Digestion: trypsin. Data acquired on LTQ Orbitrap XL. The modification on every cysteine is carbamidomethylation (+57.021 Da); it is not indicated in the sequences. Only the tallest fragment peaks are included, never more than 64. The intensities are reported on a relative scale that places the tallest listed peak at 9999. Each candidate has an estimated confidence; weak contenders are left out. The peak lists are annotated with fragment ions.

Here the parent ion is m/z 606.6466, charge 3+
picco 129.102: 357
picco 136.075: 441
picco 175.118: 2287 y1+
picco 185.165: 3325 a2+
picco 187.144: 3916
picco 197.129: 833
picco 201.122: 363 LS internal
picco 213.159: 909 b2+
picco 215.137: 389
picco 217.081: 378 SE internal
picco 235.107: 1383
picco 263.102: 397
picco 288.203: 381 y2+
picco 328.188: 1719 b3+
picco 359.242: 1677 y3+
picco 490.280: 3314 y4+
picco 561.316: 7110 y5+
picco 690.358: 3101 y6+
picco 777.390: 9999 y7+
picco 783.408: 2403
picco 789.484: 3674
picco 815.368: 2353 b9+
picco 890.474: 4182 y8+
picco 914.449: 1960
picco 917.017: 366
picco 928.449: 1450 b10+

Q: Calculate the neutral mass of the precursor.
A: 1816.918 Da, i.e. (m/z − 1.00728) × 3.

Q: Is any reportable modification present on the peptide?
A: The answer is no.

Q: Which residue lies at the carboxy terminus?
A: Residue: arginine (R).

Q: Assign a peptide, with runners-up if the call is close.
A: VLDVGCGGGILSEAMALR (0.99)